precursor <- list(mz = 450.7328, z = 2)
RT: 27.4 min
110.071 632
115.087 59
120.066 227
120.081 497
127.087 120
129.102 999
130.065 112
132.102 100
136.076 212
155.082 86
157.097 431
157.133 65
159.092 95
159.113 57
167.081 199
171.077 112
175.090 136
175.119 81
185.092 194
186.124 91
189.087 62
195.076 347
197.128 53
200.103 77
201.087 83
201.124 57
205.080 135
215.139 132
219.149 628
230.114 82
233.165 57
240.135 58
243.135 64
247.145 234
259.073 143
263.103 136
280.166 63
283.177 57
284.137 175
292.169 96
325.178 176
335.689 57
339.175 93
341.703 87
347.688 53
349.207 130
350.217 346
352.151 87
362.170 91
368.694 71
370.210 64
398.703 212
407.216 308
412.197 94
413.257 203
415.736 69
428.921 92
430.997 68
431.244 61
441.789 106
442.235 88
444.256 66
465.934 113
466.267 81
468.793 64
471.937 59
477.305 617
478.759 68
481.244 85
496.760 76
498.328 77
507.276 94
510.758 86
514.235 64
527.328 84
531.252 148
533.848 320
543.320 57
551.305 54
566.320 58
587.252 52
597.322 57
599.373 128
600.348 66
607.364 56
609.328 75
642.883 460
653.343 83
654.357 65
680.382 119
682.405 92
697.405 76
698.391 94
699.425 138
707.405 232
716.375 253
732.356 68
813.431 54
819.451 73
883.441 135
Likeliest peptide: SPGKPWQT
Match confidence: 0.98
Mods: none
Molecular formula: C41H61N11O12
Calculated mass: 899.4501 Da
Matched intensity: 17%
Protein: MYG1 exonuclease (MYG1, Q9HB07)
Protein's organism: Homo sapiens
Observed mass: 899.451 Da
Fragment annotation:
120.066: y1
157.097: a2
159.092: imm W
167.081: b2-H2O
185.092: b2
230.114: y2-H2O
370.210: b4
398.703: y7-NH3(2+)
407.216: y7(2+)
514.235: y4-NH3
531.252: y4
653.343: b6
716.375: y6
813.431: y7

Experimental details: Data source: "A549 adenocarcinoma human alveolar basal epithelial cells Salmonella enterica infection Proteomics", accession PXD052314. The study covers Escherichia coli and Homo sapiens. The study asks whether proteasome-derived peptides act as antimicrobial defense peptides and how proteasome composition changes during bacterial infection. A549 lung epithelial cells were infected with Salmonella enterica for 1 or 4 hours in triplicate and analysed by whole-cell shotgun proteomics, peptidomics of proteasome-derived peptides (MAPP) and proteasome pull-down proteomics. Recorded for this sample: strain: A549; material: cells. No protease digestion was performed before the peptides were measured. Instrument = Orbitrap Exploris 480; fragmentation = HCD.